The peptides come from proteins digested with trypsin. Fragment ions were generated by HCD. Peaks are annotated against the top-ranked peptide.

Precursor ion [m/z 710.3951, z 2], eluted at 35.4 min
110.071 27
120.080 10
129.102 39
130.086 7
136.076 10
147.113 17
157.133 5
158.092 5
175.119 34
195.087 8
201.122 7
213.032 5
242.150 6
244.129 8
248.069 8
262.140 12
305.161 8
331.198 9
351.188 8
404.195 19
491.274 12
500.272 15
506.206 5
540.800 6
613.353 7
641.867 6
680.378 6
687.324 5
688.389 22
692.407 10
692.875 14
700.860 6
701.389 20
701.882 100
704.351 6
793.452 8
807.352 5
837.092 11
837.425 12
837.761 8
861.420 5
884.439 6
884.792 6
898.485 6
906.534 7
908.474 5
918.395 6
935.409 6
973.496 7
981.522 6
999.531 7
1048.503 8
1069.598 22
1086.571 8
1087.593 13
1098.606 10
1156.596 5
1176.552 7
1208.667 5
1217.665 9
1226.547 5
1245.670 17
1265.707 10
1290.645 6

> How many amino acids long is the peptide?
12 residues in total.

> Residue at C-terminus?
Arginine (R)

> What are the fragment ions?
  110.071 immonium H
  120.080 immonium F
  136.076 immonium Y
  158.092 y1-NH3
  175.119 y1
  195.087 b2
  201.122 int. TV
  305.161 y2-NH3
  351.188 b3
  500.272 b9++
  540.800 b10-H2O++
  613.353 y10++
  641.867 y11++
  692.407 y6
  701.389 p-H2O++
  701.882 p-NH3++
  793.452 y7
  898.485 b8
  906.534 y8
  981.522 b9-H2O
  999.531 b9
  1069.598 y9
  1098.606 b10
  1208.667 y10-NH3
  1245.670 b11
  1265.707 y11-NH3

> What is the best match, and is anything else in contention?
HGRYLTVATVFR
Estimated confidence: 0.99
Close rivals: n/a